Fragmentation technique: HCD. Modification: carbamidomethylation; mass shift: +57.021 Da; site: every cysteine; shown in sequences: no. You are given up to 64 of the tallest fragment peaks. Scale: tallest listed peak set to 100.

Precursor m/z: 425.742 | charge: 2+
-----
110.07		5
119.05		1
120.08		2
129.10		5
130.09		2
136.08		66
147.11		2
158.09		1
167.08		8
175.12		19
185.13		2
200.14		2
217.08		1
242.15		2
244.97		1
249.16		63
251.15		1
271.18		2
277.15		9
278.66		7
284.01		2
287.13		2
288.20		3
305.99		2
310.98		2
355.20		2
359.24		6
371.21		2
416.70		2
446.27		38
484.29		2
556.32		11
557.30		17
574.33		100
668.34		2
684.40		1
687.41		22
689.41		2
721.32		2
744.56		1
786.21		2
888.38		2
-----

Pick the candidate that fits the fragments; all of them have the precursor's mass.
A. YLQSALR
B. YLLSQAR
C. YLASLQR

Candidate A, YLQSALR. Compare the matched b and y ions: 7 for A, 4 for B and 4 for C.

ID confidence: secure
Peak identities: y1 (175.12); y2 (288.20); y3 (359.24); y4 (446.27); y5 (574.33); y6 (687.41); b2 (277.15); y1-NH3 (158.09); y2-NH3 (271.18); y5-H2O (556.32); y5-NH3 (557.30); y5-H2O++ (278.66); a2 (249.16); int. AL (185.13); int. LQ (242.15); int. QSA (287.13); Y immonium (136.08)